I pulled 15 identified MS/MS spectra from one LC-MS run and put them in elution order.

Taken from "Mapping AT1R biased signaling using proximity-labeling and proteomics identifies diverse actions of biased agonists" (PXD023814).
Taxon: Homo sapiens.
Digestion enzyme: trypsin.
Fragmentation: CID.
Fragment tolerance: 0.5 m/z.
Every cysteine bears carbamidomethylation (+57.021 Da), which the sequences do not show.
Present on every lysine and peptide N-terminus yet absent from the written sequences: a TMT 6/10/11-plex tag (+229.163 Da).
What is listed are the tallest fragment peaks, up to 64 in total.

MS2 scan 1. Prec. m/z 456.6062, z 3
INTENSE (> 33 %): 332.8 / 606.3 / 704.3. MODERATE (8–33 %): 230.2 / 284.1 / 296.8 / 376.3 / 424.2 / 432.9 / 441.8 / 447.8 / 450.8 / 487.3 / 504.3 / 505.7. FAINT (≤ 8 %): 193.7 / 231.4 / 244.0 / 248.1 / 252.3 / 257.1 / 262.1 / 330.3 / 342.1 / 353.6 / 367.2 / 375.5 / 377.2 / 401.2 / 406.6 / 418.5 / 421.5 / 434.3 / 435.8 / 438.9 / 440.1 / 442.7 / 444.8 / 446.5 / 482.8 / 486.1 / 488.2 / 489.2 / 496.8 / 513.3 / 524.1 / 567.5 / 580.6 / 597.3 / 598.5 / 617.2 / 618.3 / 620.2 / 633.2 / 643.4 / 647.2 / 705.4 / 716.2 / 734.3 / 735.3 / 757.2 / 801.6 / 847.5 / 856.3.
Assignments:
332.8 → b3(2+)
376.3 → y1 or b4(2+)
432.9 → b5(2+)
450.8 → prec-18(3+)
487.3 → y2-17
488.2 → y2-17 iso1
496.8 → b6(2+)
504.3 → y2
617.2 → y3
618.3 → y3 iso1
704.3 → y4
705.4 → y4 iso1
Leading candidate: RYDSLQK
Conf.: 0.99
Modifications: only the fixed ones
Elemental formula: C55[13C]8H104N14[15N]2O17
Matched intensity: 49%
Taxon: Homo sapiens

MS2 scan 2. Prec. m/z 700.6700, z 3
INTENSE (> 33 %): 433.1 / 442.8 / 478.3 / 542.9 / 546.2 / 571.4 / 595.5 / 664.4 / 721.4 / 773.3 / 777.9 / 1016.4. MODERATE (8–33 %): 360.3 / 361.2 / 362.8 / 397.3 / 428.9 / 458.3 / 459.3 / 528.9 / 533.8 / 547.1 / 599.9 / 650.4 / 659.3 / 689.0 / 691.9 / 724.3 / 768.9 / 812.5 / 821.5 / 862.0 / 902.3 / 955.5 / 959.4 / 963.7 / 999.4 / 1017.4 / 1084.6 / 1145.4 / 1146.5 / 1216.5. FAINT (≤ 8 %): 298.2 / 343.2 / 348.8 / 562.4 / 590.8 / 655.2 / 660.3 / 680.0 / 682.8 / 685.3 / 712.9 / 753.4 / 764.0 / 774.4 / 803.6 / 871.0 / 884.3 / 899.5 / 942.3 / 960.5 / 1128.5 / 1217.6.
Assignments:
298.2 → b3(2+)
343.2 → b1
360.3 → y3
361.2 → y3 iso1
362.8 → b4(2+)
442.8 → b5(2+) or y8-18(2+)
458.3 → b2
478.3 → b6(2+)
542.9 → b7(2+)
546.2 → y5
547.1 → y5 iso1
571.4 → b8(2+)
590.8 → b9-18(2+)
599.9 → b9(2+)
655.2 → b10-18(2+)
659.3 → y6
660.3 → y6 iso1
664.4 → b10(2+)
689.0 → y13(2+)
721.4 → b11(2+)
724.3 → b4
753.4 → y14(2+)
768.9 → b12-18(2+)
773.3 → y7
774.4 → y7 iso1
777.9 → b12(2+)
812.5 → b13-18(2+)
821.5 → b13(2+)
862.0 → b14-18(2+)
884.3 → b5
899.5 → b15(2+)
902.3 → y8
955.5 → b6
959.4 → y9
960.5 → y9 iso1
963.7 → b16(2+)
999.4 → y10-17
1016.4 → y10
1017.4 → y10 iso1
1128.5 → y11-17
1145.4 → y11
1146.5 → y11 iso1
1216.5 → y12
1217.6 → y12 iso1
Leading candidate: LDHECAEGGENLSVGQR
Conf.: 0.99
Modifications: only the fixed ones
Elemental formula: C82[13C]4H139N26[15N]O32S
Matched intensity: 81%
Taxon: Homo sapiens

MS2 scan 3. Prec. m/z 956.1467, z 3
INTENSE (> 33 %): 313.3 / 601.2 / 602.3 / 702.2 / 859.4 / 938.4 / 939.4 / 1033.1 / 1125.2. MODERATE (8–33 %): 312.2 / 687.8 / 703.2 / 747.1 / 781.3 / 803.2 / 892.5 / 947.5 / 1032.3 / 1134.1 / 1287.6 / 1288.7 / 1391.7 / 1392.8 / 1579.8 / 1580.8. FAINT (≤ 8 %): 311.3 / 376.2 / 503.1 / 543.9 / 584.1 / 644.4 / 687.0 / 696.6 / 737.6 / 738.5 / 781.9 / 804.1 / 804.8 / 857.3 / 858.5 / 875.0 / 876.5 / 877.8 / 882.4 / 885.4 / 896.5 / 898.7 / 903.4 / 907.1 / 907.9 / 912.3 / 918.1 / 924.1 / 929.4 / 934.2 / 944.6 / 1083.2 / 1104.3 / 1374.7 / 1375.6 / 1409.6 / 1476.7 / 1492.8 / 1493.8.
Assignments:
584.1 → y5-17
601.2 → y5
602.3 → y5 iso1
644.4 → y12(2+)
687.8 → y13(2+)
702.2 → y6
703.2 → y6 iso1
747.1 → b14(2+)
781.3 → b15-18(2+)
803.2 → y7
804.1 → y7 iso1
859.4 → b7
885.4 → y8-17
1032.3 → b20(2+)
1104.3 → b10
1134.1 → b22(2+)
1287.6 → y12
1288.7 → y12 iso1
1374.7 → y13
1375.6 → y13 iso1
1391.7 → b13
1392.8 → b13 iso1
1492.8 → b14
1493.8 → b14 iso1
1579.8 → b15
1580.8 → b15 iso1
Leading candidate: APLSSSSSSASSITSPSSNVTTPNSQR
Conf.: 0.90
Modifications: only the fixed ones
Elemental formula: C113[13C]4H197N34[15N]O48
Matched intensity: 47%
Taxon: Homo sapiens

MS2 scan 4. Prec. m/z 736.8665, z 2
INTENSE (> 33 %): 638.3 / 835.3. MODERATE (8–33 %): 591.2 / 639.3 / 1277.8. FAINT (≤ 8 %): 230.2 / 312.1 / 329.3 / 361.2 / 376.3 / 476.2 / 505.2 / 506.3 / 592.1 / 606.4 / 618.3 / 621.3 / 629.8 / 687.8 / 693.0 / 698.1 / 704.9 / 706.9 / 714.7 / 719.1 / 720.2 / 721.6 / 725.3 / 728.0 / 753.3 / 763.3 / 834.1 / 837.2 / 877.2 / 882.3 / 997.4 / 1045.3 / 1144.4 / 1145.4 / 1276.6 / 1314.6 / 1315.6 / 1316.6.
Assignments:
329.3 → y3
476.2 → b2
591.2 → b3
592.1 → b3 iso1
638.3 → y6
639.3 → y6 iso1
720.2 → b4
728.0 → prec-18(2+)
835.3 → b5
882.3 → y8
997.4 → y9
1144.4 → b8
1145.4 → b8 iso1
Leading candidate: MDDEDPLVPGR
Conf.: 0.99
Modifications: only the fixed ones
Elemental formula: C59[13C]4H102N15[15N]O22S
Matched intensity: 82%
Taxon: Homo sapiens

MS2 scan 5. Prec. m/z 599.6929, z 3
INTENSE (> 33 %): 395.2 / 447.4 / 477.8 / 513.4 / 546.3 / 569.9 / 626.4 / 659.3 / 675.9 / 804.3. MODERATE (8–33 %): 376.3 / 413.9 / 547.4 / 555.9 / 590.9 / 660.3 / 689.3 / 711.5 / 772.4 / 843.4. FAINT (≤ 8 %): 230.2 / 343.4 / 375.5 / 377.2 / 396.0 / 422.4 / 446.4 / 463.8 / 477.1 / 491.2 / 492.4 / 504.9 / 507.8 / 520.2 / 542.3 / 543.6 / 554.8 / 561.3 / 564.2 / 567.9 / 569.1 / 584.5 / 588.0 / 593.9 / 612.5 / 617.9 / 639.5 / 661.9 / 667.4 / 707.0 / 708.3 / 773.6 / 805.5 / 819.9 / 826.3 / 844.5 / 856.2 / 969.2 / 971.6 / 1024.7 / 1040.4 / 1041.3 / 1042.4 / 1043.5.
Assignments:
376.3 → y1
377.2 → y1 iso1
413.9 → b6(2+)
422.4 → y6(2+)
447.4 → y2
477.8 → b7(2+)
513.4 → b8(2+)
546.3 → y3
547.4 → y3 iso1
554.8 → y8(2+)
569.9 → b9(2+)
659.3 → y4
660.3 → y4 iso1
675.9 → b11(2+)
689.3 → b5
711.5 → b12(2+)
772.4 → y5
773.6 → y5 iso1
826.3 → b6
843.4 → y6
844.5 → y6 iso1
971.6 → y7
Leading candidate: DTTAAHQALLVAK
Conf.: 0.99
Modifications: only the fixed ones
Elemental formula: C74[13C]8H139N19[15N]2O23
Matched intensity: 65%
Taxon: Homo sapiens

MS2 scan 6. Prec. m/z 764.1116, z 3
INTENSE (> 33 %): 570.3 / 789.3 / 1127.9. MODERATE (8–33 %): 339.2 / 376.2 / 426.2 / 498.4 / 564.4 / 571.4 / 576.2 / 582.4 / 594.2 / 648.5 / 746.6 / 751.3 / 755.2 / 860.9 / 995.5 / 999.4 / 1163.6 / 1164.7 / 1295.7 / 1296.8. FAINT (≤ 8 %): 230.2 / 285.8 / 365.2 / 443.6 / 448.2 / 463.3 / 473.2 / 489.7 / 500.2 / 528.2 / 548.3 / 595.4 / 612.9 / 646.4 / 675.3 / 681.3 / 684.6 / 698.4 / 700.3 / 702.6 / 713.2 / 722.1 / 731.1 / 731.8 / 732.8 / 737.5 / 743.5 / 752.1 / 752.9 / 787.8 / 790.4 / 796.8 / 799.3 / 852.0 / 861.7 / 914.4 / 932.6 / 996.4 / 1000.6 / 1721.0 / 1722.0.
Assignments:
285.8 → y3(2+)
376.2 → y1
473.2 → y2
498.4 → y7(2+)
564.4 → b9(2+)
570.3 → y3
571.4 → y3 iso1
582.4 → y9(2+)
612.9 → b10(2+)
646.4 → y10(2+)
648.5 → b11(2+)
681.3 → y4-17
698.4 → y4
737.5 → b13-18(2+)
746.6 → b13(2+)
751.3 → y12(2+)
789.3 → b6
790.4 → b6 iso1
799.3 → y5
852.0 → b15-18(2+)
860.9 → b15(2+)
995.5 → y7
996.4 → y7 iso1
999.4 → b8
1163.6 → y9
1164.7 → y9 iso1
1295.7 → b11
1296.8 → b11 iso1
Leading candidate: TATGTQPLQPAPVTQPPK
Conf.: 0.99
Modifications: only the fixed ones
Elemental formula: C97[13C]8H174N24[15N]2O30
Matched intensity: 64%
Taxon: Homo sapiens

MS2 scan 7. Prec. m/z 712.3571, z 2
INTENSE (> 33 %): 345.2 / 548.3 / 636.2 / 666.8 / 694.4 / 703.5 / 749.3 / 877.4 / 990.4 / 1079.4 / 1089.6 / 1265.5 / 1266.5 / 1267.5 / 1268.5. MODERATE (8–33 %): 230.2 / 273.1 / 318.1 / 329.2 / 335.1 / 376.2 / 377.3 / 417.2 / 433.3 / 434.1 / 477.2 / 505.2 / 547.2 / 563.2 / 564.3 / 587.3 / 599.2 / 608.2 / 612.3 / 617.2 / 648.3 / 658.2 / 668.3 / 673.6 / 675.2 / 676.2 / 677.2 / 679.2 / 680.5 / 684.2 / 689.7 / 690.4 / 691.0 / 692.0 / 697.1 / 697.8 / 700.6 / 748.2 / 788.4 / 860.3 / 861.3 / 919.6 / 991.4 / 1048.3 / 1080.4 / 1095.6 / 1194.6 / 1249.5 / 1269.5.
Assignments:
318.1 → y2-17
335.1 → y2
345.2 → b1
417.2 → y3-17
434.1 → y3
477.2 → a2
505.2 → b2
547.2 → y4
608.2 → a3
636.2 → b3
675.2 → y5
703.5 → prec-18(2+)
749.3 → b4
788.4 → y6
860.3 → b5-17
877.4 → b5
919.6 → y7
990.4 → b6
991.4 → b6 iso1
1079.4 → y8
1080.4 → y8 iso1
1089.6 → b7
1249.5 → b8
Leading candidate: DCMLQIVCR
Conf.: 0.99
Modifications: only the fixed ones
Elemental formula: C55[13C]4H103N16[15N]O17S3
Matched intensity: 49%
Taxon: Homo sapiens

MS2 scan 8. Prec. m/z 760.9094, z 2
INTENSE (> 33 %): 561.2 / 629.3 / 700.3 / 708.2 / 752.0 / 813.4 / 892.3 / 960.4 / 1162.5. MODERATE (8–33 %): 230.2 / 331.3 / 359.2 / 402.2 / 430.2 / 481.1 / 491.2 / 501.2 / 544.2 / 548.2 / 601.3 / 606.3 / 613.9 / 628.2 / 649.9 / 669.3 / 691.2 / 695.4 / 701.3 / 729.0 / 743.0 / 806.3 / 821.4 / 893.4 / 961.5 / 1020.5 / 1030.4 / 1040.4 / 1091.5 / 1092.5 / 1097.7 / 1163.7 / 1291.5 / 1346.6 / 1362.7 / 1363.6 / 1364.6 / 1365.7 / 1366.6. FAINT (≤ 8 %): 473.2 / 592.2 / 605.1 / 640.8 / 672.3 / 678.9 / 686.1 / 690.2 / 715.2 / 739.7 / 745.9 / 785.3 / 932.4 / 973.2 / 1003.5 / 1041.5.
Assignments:
359.2 → b1
402.2 → a2 or y7-18(2+)
430.2 → b2
473.2 → a3
501.2 → b3
544.2 → y5-17
561.2 → y5
601.3 → a4
629.3 → b4
672.3 → a5
690.2 → y6-18
691.2 → y6-17
700.3 → b5
701.3 → b5 iso1
708.2 → y6
752.0 → prec-18(2+)
785.3 → a6
813.4 → b6
821.4 → y7
892.3 → y8
893.4 → y8 iso1
932.4 → a7
960.4 → b7
961.5 → b7 iso1
1003.5 → y9-17
1020.5 → y9
1040.4 → b8-17
1041.5 → b8-17 iso1
1091.5 → y10
1092.5 → y10 iso1
1162.5 → y11
1163.7 → y11 iso1
1346.6 → b11
Leading candidate: EAAQAIFPSMAR
Conf.: 0.99
Modifications: only the fixed ones
Elemental formula: C64[13C]4H110N17[15N]O19S
Matched intensity: 69%
Taxon: Homo sapiens

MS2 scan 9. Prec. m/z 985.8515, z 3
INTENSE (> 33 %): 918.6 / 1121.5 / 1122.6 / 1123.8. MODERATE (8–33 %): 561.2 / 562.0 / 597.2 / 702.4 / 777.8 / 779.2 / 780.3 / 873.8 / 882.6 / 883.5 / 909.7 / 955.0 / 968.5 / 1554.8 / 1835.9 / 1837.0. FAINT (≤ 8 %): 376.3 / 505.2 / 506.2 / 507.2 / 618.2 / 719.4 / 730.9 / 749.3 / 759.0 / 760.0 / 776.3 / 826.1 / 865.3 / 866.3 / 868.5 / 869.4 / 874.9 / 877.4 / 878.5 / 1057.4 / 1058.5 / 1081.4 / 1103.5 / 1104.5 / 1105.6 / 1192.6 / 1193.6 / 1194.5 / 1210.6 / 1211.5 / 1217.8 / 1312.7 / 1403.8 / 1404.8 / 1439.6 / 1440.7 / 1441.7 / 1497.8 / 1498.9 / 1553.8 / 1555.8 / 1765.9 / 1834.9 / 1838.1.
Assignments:
376.3 → y1
505.2 → y2
561.2 → y8(2+)
597.2 → y9(2+)
618.2 → y3
719.4 → y4
759.0 → y13(2+)
776.3 → y5
777.8 → b13(2+)
779.2 → b5
780.3 → b5 iso1
826.1 → b14(2+)
866.3 → b6
873.8 → y15(2+) or b15-18(2+)
877.4 → y6
882.6 → b15(2+)
1103.5 → y8-18
1121.5 → y8
1193.6 → b9-17
1194.5 → b9-17 iso1
1210.6 → b9
1439.6 → b11
1553.8 → b13
1834.9 → b16
Leading candidate: YLSSVSSQETQGGPLAPM(+15.99)TGTIEK
Conf.: 0.99
Modifications: oxidation on M18
Elemental formula: C122[13C]8H213N29[15N]2O44S
Matched intensity: 32%
Taxon: Homo sapiens

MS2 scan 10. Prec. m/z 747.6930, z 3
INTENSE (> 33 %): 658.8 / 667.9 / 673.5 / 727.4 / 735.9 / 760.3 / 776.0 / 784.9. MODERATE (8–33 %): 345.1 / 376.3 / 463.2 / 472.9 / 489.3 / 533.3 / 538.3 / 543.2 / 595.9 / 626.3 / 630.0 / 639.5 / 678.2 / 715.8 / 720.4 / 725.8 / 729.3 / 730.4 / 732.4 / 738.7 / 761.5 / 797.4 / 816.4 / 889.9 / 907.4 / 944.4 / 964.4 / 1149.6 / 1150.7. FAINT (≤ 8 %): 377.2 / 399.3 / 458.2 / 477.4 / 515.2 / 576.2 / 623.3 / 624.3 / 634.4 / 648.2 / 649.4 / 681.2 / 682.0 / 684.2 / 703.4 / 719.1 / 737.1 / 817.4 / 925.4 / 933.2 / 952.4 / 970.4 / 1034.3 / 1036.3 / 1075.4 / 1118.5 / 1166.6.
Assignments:
399.3 → b5(2+)
463.2 → y3
472.9 → b6(2+)
538.3 → b7(2+)
576.2 → y4
595.9 → b8(2+)
639.5 → b9(2+)
649.4 → y11(2+)
658.8 → b10-18(2+)
667.9 → b10(2+)
673.5 → y5
684.2 → b4
732.4 → b11-18(2+)
760.3 → y6
761.5 → y6 iso1
776.0 → b12-18(2+)
784.9 → b12(2+)
797.4 → b5
889.9 → b14(2+)
907.4 → y7
944.4 → b6
964.4 → y8
1075.4 → b7
1166.6 → y10
Leading candidate: HSTELFMDSGFSPLCQR
Conf.: 0.99
Modifications: only the fixed ones
Elemental formula: C94[13C]4H150N25[15N]O30S2
Matched intensity: 54%
Taxon: Homo sapiens

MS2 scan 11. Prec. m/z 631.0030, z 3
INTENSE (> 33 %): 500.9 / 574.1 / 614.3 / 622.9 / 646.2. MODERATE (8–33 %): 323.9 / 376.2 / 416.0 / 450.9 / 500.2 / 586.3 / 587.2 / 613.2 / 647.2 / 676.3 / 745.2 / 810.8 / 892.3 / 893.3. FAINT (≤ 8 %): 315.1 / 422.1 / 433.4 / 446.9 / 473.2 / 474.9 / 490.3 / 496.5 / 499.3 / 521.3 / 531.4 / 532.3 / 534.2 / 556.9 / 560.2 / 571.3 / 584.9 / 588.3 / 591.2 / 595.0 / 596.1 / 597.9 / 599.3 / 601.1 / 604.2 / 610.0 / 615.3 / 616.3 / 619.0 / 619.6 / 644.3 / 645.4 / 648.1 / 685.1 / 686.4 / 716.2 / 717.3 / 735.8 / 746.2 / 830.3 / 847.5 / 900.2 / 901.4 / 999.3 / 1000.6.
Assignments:
500.2 → b6(2+)
560.2 → y10(2+)
574.1 → b7(2+)
586.3 → b3
614.3 → b8-18(2+)
622.9 → b8(2+)
646.2 → y6
647.2 → y6 iso1
745.2 → y7
746.2 → y7 iso1
892.3 → y8
999.3 → b6
Leading candidate: EVQWQVFVPSAESR
Conf.: 0.99
Modifications: only the fixed ones
Elemental formula: C83[13C]4H132N21[15N]O25
Matched intensity: 49%
Taxon: Homo sapiens

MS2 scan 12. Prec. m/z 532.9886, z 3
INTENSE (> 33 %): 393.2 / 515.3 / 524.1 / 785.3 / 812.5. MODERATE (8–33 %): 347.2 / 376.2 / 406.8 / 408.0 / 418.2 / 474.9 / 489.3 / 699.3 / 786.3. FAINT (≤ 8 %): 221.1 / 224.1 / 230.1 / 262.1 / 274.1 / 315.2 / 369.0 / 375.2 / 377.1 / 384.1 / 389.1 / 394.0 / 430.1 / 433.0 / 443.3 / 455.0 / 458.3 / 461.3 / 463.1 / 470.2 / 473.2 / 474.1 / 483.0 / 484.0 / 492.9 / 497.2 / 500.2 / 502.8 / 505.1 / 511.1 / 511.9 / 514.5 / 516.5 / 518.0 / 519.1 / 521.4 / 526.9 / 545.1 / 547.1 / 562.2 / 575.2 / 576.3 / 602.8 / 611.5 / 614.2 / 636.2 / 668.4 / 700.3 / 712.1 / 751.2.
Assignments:
262.1 → y2
315.2 → a1
375.2 → y3
393.2 → y7(2+)
406.8 → b6(2+)
474.1 → y4
545.1 → b3
699.3 → b5
700.3 → b5 iso1
785.3 → y7
786.3 → y7 iso1
812.5 → b6
Leading candidate: LSDPGIPITVLSR
Conf.: 0.99
Modifications: only the fixed ones
Elemental formula: C69[13C]4H126N17[15N]O21
Matched intensity: 47%
Taxon: Homo sapiens

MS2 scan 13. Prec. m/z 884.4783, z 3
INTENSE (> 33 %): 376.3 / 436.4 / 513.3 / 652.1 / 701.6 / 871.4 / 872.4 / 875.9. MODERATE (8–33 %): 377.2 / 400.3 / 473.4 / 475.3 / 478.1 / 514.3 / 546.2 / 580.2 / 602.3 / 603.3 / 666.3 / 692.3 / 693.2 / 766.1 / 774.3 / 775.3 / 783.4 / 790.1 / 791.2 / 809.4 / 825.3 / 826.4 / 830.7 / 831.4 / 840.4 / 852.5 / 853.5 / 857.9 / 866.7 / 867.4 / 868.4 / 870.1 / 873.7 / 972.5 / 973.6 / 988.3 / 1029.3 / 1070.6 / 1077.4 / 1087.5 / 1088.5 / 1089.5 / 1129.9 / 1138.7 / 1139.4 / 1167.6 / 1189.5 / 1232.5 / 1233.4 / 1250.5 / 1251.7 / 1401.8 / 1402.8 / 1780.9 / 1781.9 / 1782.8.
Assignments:
376.3 → y1
377.2 → y1 iso1
400.3 → b2
436.4 → y6(2+)
475.3 → y2
513.3 → b3
514.3 → b3 iso1
546.2 → y3
652.1 → b10(2+)
692.3 → b11-18(2+)
701.6 → b11(2+)
774.3 → y5
825.3 → b6
831.4 → b13-18(2+)
840.4 → b13(2+)
871.4 → y6
872.4 → y6 iso1
972.5 → y7
973.6 → y7 iso1
988.3 → b7 or b16(2+)
1087.5 → y8
1138.7 → b19(2+)
1232.5 → y9-18
1233.4 → y9-17
1250.5 → y9
1401.8 → b11
1780.9 → b14
Leading candidate: GLLPSQYGQEVYDTPPMAVK
Conf.: 0.99
Modifications: only the fixed ones
Elemental formula: C115[13C]8H193N25[15N]2O35S
Matched intensity: 58%
Taxon: Homo sapiens

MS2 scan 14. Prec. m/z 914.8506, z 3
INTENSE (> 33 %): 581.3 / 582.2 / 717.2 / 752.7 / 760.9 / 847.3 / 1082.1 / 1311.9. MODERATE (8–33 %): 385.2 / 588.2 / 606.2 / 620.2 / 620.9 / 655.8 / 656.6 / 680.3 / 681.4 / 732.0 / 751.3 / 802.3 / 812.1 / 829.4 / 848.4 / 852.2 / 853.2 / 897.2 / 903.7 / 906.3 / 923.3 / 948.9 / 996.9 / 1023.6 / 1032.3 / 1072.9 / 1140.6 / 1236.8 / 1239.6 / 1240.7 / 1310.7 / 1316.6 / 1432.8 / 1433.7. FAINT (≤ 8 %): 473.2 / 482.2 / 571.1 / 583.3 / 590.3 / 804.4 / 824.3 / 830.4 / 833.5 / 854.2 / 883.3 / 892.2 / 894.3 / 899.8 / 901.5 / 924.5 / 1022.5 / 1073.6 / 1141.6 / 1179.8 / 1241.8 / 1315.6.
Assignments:
385.2 → y3
581.3 → y5
582.2 → y5 iso1
680.3 → y6
681.4 → y6 iso1
717.2 → y14(2+)
751.3 → y7
752.7 → y15(2+)
802.3 → y16(2+)
829.4 → b6-18
847.3 → b6
848.4 → b6 iso1
948.9 → y19(2+)
996.9 → b18(2+)
1032.3 → b19(2+)
1140.6 → b9
1141.6 → b9 iso1
1179.8 → b22(2+)
1239.6 → b10
1310.7 → b11
1432.8 → y14
Leading candidate: SLQTTSPPVVAPGNENGLAVPVPLR
Conf.: 0.90
Modifications: only the fixed ones
Elemental formula: C119[13C]4H205N32[15N]O37
Matched intensity: 50%
Taxon: Homo sapiens

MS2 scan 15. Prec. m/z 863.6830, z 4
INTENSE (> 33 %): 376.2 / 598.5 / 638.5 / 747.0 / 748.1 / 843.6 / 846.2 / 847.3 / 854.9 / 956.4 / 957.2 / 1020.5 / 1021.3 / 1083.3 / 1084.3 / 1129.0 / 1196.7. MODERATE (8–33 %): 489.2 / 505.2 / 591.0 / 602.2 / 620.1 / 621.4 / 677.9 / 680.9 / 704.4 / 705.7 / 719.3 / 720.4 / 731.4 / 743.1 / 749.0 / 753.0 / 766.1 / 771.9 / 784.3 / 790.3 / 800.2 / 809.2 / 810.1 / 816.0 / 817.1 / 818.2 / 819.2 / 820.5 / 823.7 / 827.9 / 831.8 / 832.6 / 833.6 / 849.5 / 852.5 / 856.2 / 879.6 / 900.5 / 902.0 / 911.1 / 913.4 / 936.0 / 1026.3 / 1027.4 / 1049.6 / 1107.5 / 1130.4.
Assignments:
790.3 → b5
843.6 → b14(2+)
911.1 → y7
956.4 → b16(2+)
1020.5 → b17(2+)
1026.3 → y8
1083.3 → y9
1084.3 → y9 iso1
1129.0 → b19(2+)
1196.7 → y10
Leading candidate: LTCADTTAALLTSHLLQSEIGDYDETLDR
Conf.: 0.90
Modifications: only the fixed ones
Elemental formula: C144[13C]4H240N37[15N]O54S
Matched intensity: 25%
Taxon: Homo sapiens